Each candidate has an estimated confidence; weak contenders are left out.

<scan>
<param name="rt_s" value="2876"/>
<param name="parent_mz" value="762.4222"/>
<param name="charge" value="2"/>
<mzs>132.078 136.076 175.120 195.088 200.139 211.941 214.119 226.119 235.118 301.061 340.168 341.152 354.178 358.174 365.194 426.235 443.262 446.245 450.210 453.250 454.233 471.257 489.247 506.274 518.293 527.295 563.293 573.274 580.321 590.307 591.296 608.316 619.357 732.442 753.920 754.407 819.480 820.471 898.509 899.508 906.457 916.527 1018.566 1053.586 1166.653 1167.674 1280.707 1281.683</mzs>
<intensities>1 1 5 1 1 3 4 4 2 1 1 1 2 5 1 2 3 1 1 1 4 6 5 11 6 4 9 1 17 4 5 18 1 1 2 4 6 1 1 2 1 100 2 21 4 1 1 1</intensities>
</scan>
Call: GSVNLHPSLLPAYR
Assignment confidence: 99%
Calculated monoisotopic mass: 1522.8256 Da | Intensity explained: 87% | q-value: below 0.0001 | Neutral mass: 1522.830 Da | Residues the ladder does not order: G1-V3, P11-Y13
Assigned peaks: 136.076 (immonium Y) | 175.120 (y1) | 214.119 (internal VN) | 226.119 (b3-H2O) | 235.118 (internal HP) | 340.168 (b4-H2O) | 341.152 (b4-NH3) | 358.174 (b4) | 365.194 (internal NLH) | 443.262 (a5) | 453.250 (b9^2+) | 454.233 (b5-NH3) | 471.257 (b5) | 489.247 (y4-NH3) | 506.274 (y4) | 518.293 (y9-H2O^2+) | 527.295 (y9^2+) | 580.321 (a6) | 590.307 (b6-H2O) | 591.296 (b6-NH3) | 608.316 (b6) | 619.357 (y5) | 732.442 (y6) | 753.920 (precursor-NH3^2+) | 819.480 (y7) | 898.509 (y8-H2O) | 899.508 (y8-NH3) | 916.527 (y8) | 1018.566 (b10) | 1053.586 (y9) | 1280.707 (y11)

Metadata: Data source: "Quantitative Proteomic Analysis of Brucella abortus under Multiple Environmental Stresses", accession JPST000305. The sample was prepared from Brucella abortus. Experimental condition: strain: 104-M; material: cells. The protein sample was treated with trypsin for digestion. Spectra from Q Exactive.